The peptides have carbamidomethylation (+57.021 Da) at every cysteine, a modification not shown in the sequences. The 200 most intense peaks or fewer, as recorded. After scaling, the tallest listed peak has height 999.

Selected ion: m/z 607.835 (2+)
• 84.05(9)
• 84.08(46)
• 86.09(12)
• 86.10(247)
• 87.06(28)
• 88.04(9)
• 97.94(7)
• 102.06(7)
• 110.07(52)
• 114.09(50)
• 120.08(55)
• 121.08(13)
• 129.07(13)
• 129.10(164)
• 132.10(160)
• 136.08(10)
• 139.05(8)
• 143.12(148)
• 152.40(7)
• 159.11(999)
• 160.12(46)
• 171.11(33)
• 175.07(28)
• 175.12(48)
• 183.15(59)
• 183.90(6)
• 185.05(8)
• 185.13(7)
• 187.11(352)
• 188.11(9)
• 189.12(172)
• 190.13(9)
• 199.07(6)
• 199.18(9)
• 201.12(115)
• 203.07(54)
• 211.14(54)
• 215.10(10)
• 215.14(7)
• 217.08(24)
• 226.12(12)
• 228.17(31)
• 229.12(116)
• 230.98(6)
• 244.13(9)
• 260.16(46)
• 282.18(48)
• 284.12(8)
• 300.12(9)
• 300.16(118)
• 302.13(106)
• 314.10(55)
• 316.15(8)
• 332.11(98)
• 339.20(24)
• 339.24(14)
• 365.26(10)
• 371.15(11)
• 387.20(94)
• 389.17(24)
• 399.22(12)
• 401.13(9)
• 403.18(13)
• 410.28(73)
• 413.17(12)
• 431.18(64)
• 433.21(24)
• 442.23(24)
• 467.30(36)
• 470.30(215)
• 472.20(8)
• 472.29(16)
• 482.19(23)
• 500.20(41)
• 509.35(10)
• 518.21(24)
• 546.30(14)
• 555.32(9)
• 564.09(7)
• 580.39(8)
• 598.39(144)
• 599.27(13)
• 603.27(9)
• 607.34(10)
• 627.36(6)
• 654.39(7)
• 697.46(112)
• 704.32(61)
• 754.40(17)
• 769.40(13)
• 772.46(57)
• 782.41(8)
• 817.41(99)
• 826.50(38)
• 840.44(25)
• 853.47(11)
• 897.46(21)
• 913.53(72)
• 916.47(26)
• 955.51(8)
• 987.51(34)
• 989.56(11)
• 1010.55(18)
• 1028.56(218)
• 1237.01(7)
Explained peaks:
132.10	y1 +I
189.12	y2 +G
260.16	y3 +A
470.30	y5 +PI
598.39	y6 +K
697.46	y7 +V
826.50	y8 +E
913.53	y9 +S
1028.56	y10 +D
187.11	b2 +SV
302.13	b3 +D
389.17	b4 +S
518.21	b5 +E
955.51	b9
114.09	y1-H2O
171.11	y2-H2O
1010.55	y10-H2O
555.32	y11-H2O(2+)
284.12	b3-H2O
371.15	b4-H2O
500.20	b5-H2O
599.27	b6-H2O
159.11	a2
129.07	AG internal
175.07	DS-CO internal
183.15	PI-CO internal
185.05	DS-H2O internal
185.13	IA internal
199.07	SE-H2O internal
201.12	EV-CO internal
203.07	DS internal
211.14	PI internal
215.10	VD internal
217.08	SE internal
228.17	VK internal
229.12	EV internal
282.18	PIA internal
314.10	DSE-H2O internal
316.15	SEV internal
332.11	DSE internal
339.20	PIAG internal
339.24	KPI internal
410.28	KPIA internal
431.18	VDSE internal
84.05	Imm-E-H2O
84.08	Imm-K-NH3
86.10	Imm-L/I
88.04	Imm-D
102.06	Imm-E
160.12	a2 13C
188.11	b2 13C
190.13	y2 13C
Suggested sequence: SVDSEVKPIAGI
Match probability: 99%
Modified residues: none | Formula: C53H91N13O19 | Bonds covered: 9 of 11 | Precursor neutral mass: 1213.655 Da

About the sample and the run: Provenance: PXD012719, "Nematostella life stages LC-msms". The sample was prepared from Nematostella vectensis. Proteins were subjected to digestion with trypsin. Data acquired on Q Exactive. The peak lists were processed by MaxQuant, which moves fragments of known charge to their 1+ m/z.